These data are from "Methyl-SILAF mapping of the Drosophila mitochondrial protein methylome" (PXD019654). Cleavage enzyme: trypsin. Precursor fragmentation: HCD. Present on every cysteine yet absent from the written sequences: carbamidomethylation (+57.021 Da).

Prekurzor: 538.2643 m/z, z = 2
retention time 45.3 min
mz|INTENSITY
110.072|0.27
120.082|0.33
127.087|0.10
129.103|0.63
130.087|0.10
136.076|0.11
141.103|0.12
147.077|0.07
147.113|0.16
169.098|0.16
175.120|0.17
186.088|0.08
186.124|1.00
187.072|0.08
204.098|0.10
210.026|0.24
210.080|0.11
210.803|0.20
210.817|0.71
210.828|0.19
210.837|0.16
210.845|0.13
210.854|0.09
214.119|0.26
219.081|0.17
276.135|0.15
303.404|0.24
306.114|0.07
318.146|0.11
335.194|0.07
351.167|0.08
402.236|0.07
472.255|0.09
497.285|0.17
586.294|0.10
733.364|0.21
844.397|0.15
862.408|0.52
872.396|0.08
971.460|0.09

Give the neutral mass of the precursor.
By the relation M = (m/z − 1.00728) × 2, M is 1074.514 Da.

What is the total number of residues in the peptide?
9 residues.

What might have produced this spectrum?
  NVEFNHSTK, probability 99%

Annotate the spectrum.
imm(H) (110.072), imm(F) (120.082), y1-H2O (129.103), y1-NH3 (130.087), y1 (147.113), a2 (186.124), b2 (214.119), y3 (335.194), y4 (472.255), y5 (586.294), y6 (733.364), y7-H2O (844.397), y7 (862.408)

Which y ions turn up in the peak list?
y1, y3, y4, y5, y6 and y7.

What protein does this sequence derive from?
Probable cytochrome P450 12a5, mitochondrial (Cyp12a5, Q9VE01), residues 504 to 512.

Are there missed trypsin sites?
None were missed.